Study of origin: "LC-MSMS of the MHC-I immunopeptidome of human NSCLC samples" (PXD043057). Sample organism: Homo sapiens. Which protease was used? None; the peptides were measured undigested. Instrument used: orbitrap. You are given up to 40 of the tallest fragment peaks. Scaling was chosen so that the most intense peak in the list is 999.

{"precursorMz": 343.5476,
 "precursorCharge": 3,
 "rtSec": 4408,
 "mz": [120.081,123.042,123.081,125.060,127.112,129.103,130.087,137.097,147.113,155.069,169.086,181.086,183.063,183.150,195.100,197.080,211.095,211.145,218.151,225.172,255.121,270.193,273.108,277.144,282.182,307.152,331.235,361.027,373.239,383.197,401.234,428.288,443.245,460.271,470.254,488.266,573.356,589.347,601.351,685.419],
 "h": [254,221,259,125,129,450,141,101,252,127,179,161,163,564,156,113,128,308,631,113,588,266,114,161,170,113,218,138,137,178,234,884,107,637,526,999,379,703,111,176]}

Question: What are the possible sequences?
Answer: RLMSLPIAK
Match probability: 0.99
Runners-up: none

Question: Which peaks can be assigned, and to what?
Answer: 147.11 -> y1 | 218.15 -> y2 | 331.24 -> y3 | 428.29 -> y4 | 270.19 -> b2 | 401.23 -> b3 | 488.27 -> b4 | 601.35 -> b5 | 129.10 -> y1-H2O | 130.09 -> y1-NH3 | 470.25 -> b4-H2O | 373.24 -> a3 | 460.27 -> a4 | 573.36 -> a5 | 282.18 -> int PIA

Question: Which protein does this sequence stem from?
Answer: Bombesin receptor-activated protein C6orf89 (C6orf89, Q6UWU4), residues 105 to 113.

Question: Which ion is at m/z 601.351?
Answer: m/z 601.351, ion b5, the first 5 residues (RLMSL), charge 1+.

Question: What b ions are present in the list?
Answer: b2, b3, b4 and b5.

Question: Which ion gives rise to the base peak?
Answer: The m/z 488.266 peak is b4, meaning the first 4 residues (RLMS), charge 1+.